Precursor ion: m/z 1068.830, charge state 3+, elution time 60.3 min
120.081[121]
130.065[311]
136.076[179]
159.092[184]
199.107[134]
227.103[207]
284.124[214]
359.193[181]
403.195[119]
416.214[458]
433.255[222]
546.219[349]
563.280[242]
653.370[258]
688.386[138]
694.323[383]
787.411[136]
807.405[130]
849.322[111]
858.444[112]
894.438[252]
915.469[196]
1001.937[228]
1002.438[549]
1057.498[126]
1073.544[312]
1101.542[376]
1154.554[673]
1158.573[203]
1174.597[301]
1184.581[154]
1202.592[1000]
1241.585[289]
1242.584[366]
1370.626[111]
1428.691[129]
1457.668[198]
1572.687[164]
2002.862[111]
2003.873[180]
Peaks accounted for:
359.193	y3 +PDK
416.214	y4 +G
563.280	y5 +F
694.323	y6 +M
807.405	y7 +I
894.438	y8 +S
1057.498	y9 +Y
1154.554	y10 +P
1241.585	y11 +S
1370.626	y12 +E
1457.668	y13 +S
1572.687	y14 +D
2002.862	y18
1001.937	y18 2+
433.255	b3 +YLR
787.411	b6 +PQE
858.444	b7 +A
915.469	b8 +G
1101.542	b9 +W
1202.592	b10 +T
1428.691	b12 +PE
1184.581	b10-H2O
1073.544	a9
1174.597	a10
199.107	int(TP)
227.103	int(PE)
284.124	int(PEG)
546.219	int(PEGFD)
120.081	immonium F
136.076	immonium Y
159.092	immonium W
1242.584	y11 isotope
2003.873	y18 isotope
Plausible peptides:
- YLRPQEAGWTPEGFDSESPYSIMFGPDK, probability 0.99
Molecular formula: C146H206N34O46S
Backbone bonds with an ion: 19 of 27
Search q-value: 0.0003
Residues whose order the peaks leave open: Y1-R3, P4-E6, P11-E12, G13-F14, P26-K28

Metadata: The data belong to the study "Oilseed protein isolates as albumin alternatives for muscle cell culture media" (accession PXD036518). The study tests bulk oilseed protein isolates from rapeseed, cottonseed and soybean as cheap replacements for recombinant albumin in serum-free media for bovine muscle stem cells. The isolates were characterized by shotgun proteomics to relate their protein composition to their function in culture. Sample details: organism: Brassica napus; material: rapeseed protein isolate; extract: alkaline extraction, acid precipitation, soluble at pH 7.2, ultrafiltration 3 kDa. The digesting enzyme was trypsin. Tandem mass spectra were obtained on Orbitrap Exploris 480 by means of HCD fragmentation.